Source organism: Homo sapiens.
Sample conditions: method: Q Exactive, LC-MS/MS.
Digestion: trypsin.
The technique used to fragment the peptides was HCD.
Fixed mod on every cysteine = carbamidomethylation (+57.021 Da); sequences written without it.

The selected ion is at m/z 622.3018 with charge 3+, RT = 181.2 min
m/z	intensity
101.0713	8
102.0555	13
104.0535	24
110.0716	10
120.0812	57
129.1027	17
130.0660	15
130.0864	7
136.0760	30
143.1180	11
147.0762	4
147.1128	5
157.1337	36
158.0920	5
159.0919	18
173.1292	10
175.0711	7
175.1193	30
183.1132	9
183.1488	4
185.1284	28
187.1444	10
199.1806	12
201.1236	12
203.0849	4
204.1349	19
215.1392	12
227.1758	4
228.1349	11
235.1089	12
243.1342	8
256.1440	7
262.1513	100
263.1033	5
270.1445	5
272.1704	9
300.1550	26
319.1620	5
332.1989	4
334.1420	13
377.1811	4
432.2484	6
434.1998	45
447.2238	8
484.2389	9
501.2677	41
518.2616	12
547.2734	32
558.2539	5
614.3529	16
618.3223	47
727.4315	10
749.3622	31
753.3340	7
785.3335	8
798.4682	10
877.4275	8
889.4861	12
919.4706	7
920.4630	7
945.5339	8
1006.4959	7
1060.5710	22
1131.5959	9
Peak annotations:
175.1193 → y1
262.1513 → y2
377.1811 → y3
434.1998 → y4
618.3223 → y6
749.3622 → y7
919.4706 → y9
1006.4959 → y10
175.0711 → b2
158.0920 → y1-NH3
270.1445 → b3-H2O
558.2539 → b6-H2O
147.0762 → a2
104.0535 → immonium M
159.0919 → immonium W
Putative peptide: SSLNSSPWSGLMALGN[Deamidated]SR, very high, 99%
Modified residues: deamidation on N16
Formula: C78H125N23O28S
Theoretical neutral mass: 1863.8785 Da
Precursor mass error: +2.7 ppm
Intensity explained: 34%
Cleavages seen: 9 of 17
Taxon: Homo sapiens
Precursor neutral mass: 1863.884 Da
Order not shown by the fragments: L3-W8, G10-L11, A13-L14